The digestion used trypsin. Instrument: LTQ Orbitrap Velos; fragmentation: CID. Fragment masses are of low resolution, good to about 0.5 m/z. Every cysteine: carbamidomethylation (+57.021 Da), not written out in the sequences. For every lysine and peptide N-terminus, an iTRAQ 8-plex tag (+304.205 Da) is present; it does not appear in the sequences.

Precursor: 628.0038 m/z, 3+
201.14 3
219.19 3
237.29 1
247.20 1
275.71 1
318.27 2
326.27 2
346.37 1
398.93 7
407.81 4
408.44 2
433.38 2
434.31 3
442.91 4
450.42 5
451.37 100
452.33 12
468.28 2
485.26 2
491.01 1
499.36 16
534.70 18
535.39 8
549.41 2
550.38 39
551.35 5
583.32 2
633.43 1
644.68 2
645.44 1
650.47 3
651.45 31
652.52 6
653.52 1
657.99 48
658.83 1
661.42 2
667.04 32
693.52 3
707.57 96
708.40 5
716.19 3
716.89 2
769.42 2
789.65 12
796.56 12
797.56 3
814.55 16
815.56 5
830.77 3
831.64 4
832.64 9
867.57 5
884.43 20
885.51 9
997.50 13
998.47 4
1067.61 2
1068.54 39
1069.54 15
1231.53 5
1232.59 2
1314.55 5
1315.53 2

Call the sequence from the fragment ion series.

For precursor m/z 628.0038 and charge 3+: neutral mass 1880.990 Da.

y ions in order from the C-terminus, measured from water plus a proton (19.018):
y1 451.37: +432.35 = K(+304.21)
y2 550.38: +99.01 = V
y3 651.45: +101.07 = T
y4 814.55: +163.10 = Y
Subtract the last y ion from the whole peptide (MH+): 1067.45 = an unassigned stretch

With a proton (1.007) as the starting point, the b ladder from the N-terminus reads:
b1 468.28: +467.27 = Y with the terminal +304.21
b2 583.32: +115.04 = D
b(n) 769.42: +186.10 = possibly W, or A + D, or E + G, or S + V
b(n) 884.43: +115.01 = D
b(n) 997.50: +113.07 = L/I
b(n) 1068.54: +71.04 = A
b(n) 1231.53: +162.99 = Y
(MH+ - H2O) less the final b ion: 632.46 = an unassigned stretch

That gives YD[186.10]DLAYTVK; these steps do not settle the rest. Each L may be isoleucine.

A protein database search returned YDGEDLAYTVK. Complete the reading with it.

GE accounts for the 186.10 gap (calc. 186.064).
Total: 1880.998 Da calculated, 1880.990 Da from the precursor.

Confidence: 99%
Matched peaks:
407.81 → y4++
442.91 → b5++
451.37 → y1+
452.33 → y1+ 13C
468.28 → b1+
499.36 → b6++
534.70 → b7++
550.38 → y2+
551.35 → y2+ 13C
583.32 → b2+
650.47 → y9++
651.45 → y3+
652.52 → y3+ 13C
657.99 → b9-H2O++
667.04 → b9++
707.57 → b10-H2O++ or y10++
769.42 → b4+
796.56 → y4-H2O+
814.55 → y4+
815.56 → y4+ 13C
867.57 → y5-H2O+
884.43 → b5+
997.50 → b6+
998.47 → b6+ 13C
1068.54 → b7+
1069.54 → b7+ 13C
1231.53 → b8+
1232.59 → b8+ 13C
1314.55 → b9-H2O+
1315.53 → b9-H2O+ 13C